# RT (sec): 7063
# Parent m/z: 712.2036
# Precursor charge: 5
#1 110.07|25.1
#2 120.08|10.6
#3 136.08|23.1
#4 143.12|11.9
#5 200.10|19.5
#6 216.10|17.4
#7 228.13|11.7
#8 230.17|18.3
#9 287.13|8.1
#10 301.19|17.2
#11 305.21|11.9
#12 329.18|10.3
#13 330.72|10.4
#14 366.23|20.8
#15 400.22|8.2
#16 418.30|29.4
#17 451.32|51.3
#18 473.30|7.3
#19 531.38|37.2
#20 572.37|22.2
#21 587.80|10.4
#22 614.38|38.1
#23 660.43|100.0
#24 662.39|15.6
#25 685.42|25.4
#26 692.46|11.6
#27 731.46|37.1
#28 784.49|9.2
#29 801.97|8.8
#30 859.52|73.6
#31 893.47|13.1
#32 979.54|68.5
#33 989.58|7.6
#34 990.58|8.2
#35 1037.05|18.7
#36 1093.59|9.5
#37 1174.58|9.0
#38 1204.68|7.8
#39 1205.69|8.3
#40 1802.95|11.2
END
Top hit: (tmtpro)-LLEAQIATGGIIDPEESHRLPVEVAYK(tmtpro) (confidence 99%)
PTMs: a TMTpro tag on the N-terminus and a TMTpro tag on K27; Molecular formula: C148[13C]14H264N36[15N]4O48; Error: +0.5 ppm; Backbone bonds with an ion: 13 of 26; Protein: Plectin (PLEC, Q15149); Residues: 4179-4205; Protein's organism: Homo sapiens
Annotated peaks: 110.07 = immonium H, 136.08 = immonium Y, 200.10 = int AQ, 216.10 = int TGG, 228.13 = int GGI, 287.13 = int ATGG, 305.21 = intact tag, 329.18 = int TGGI, 418.30 = b1, 451.32 = y1, 531.38 = b2, 614.38 = y2, 660.43 = b3, 685.42 = y3, 731.46 = b4, 784.49 = y4, 801.97 = y11++, 859.52 = b5, 979.54 = y14++, 1037.05 = y15++, 1093.59 = y16++

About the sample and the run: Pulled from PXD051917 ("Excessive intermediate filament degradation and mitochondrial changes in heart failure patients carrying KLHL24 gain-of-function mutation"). Sample: Homo sapiens. Digestion enzyme: trypsin. Peptides were fragmented with HCD and the spectra were recorded on Orbitrap Exploris 480.